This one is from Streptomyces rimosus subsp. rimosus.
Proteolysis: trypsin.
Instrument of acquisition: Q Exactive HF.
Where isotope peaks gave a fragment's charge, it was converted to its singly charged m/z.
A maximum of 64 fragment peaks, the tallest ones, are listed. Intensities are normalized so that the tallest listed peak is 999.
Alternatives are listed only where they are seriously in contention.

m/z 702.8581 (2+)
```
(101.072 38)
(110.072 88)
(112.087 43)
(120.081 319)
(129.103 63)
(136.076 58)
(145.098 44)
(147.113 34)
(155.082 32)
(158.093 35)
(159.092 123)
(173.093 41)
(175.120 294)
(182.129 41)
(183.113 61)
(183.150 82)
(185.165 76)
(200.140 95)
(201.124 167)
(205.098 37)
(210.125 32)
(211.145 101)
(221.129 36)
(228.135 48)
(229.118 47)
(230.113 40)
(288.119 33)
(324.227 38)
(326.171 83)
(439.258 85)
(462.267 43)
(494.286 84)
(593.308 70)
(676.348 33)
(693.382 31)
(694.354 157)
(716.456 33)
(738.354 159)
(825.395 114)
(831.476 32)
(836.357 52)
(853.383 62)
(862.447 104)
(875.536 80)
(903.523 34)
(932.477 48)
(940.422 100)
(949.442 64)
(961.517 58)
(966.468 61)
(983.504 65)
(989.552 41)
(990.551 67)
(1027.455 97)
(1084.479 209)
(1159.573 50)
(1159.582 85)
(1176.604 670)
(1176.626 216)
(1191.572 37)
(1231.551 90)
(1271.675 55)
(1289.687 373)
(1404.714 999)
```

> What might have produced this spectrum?
DLPLLDEDYRR (0.99)

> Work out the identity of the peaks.
m/z 112.087: imm. R-NH3
m/z 136.076: imm. Y
m/z 158.093: y1-NH3
m/z 175.120: y1
m/z 201.124: a2
m/z 229.118: b2
m/z 324.227: int LPL
m/z 326.171: b3
m/z 439.258: b4
m/z 494.286: y3
m/z 694.354: precursor-NH3^2+
m/z 738.354: y5
m/z 836.357: y6-NH3
m/z 853.383: y6
m/z 949.442: y7-NH3
m/z 966.468: y7
m/z 1159.573: y9-NH3
m/z 1176.604: y9
m/z 1271.675: y10-H2O
m/z 1289.687: y10
m/z 1404.714: precursor

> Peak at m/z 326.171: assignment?
m/z 326.171 is b3: the first 3 residues (DLP), charge 1+.

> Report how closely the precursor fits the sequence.
The computed m/z is 702.8595; the error is therefore -2.0 ppm.

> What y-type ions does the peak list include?
y1, y3, y5, y6, y7, y9 and y10.